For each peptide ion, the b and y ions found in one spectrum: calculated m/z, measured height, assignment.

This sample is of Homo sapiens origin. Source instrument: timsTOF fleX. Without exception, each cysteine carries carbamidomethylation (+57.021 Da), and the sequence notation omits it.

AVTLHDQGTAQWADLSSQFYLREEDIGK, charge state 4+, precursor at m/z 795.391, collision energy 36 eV
637.330|0.27 <b6>, 690.330|1.00 <y6>, 891.426|1.00 <b17++>, 900.444|0.69 <y15++>, 923.458|0.20 <b9>, 935.963|0.73 <y16++>, 955.456|0.58 <b18++>, 959.516|0.56 <y8>,
994.495|0.98 <b10>, 1028.990|0.69 <b19++>, 1029.002|0.76 <y17++>, 1093.032|0.53 <y18++>, 1122.554|0.49 <b11>, 1122.579|0.71 <y9>

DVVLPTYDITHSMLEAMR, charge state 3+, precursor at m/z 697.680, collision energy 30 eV
832.892|0.31 <y14++>, 837.396|0.51 <y7>, 889.434|1.00 <y15++>, 938.968|0.87 <y16++>, 974.455|0.85 <y8>, 1075.502|0.56 <y9>

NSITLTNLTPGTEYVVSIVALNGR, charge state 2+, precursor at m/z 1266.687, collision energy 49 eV
928.557|0.87 <y9>, 958.520|0.98 <b9>, 1027.626|1.00 <y10>, 1055.573|0.63 <b10>, 1190.689|0.59 <y11>

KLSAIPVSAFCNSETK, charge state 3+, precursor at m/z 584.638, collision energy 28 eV
571.761|1.00 <y10++>, 867.530|0.47 <b9>, 885.377|0.54 <y7>, 956.414|0.51 <y8>, 1043.446|0.30 <y9>, 1142.515|0.49 <y10>

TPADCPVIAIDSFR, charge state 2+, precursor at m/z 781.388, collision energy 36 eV
854.408|0.12 <b8>, 920.520|0.24 <y8>, 925.445|0.42 <b9>, 1017.573|1.00 <y9>, 1038.529|0.44 <b10>, 1153.556|0.36 <b11>, 1177.603|0.93 <y10>

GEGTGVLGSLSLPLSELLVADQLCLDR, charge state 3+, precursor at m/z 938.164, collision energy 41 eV
614.314|0.32 <b7>, 671.336|0.51 <b8>, 804.403|0.28 <y6>, 871.452|0.24 <b10>, 919.430|0.26 <y7>, 928.003|0.41 <y16++>, 958.484|0.22 <b11>, 971.519|0.20 <y17++>,
990.467|1.00 <y8>, 1028.061|0.38 <y18++>, 1071.568|0.22 <b12>, 1071.577|0.63 <y19++>, 1089.536|0.40 <y9>